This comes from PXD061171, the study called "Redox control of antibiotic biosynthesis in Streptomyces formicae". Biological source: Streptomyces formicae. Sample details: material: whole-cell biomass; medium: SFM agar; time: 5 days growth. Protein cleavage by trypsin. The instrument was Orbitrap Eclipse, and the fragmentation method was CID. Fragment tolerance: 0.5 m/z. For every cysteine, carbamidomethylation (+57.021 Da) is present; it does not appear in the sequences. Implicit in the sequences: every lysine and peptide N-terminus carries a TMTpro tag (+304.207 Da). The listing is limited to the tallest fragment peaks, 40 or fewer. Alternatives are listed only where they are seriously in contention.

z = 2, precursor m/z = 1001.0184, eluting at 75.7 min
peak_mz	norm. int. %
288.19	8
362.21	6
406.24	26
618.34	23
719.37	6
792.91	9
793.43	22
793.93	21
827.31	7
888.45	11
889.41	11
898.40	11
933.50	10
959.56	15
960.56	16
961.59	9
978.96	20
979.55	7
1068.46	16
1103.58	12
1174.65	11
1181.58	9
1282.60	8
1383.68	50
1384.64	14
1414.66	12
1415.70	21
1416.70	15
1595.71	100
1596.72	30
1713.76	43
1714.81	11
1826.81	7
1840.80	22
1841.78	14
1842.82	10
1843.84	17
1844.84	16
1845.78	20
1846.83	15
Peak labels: y2 +LR at 288.19; y6 at 827.31; y7 +A at 898.40; y9 +GL at 1068.46; y10 +L at 1181.58; y11 +T at 1282.60; y12 +T at 1383.68; y14 +PD at 1595.71; b1 +T at 406.24; b3 +PD at 618.34; b4 +T at 719.37; b6 +TL at 933.50; b8 +GL at 1103.58; b9 +A at 1174.65; b13 at 1713.76; b14 +L at 1826.81; y12 13C at 1384.64; y14 13C at 1596.72; b13 13C at 1714.81
First choice: TPDTTLGLATCYDLR (prob. 99%)
Elemental formula: C80[13C]7H142N20[15N]2O29S
Theoretical neutral mass: 2000.0209 Da
Share of listed intensity explained: 57%
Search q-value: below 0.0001
From protein: N-formylglutamate deformylase (KY5_4140, A0A291QC61)
Species: Streptomyces formicae
Order taken from the database: P2-D3, G7-L8, T10-D13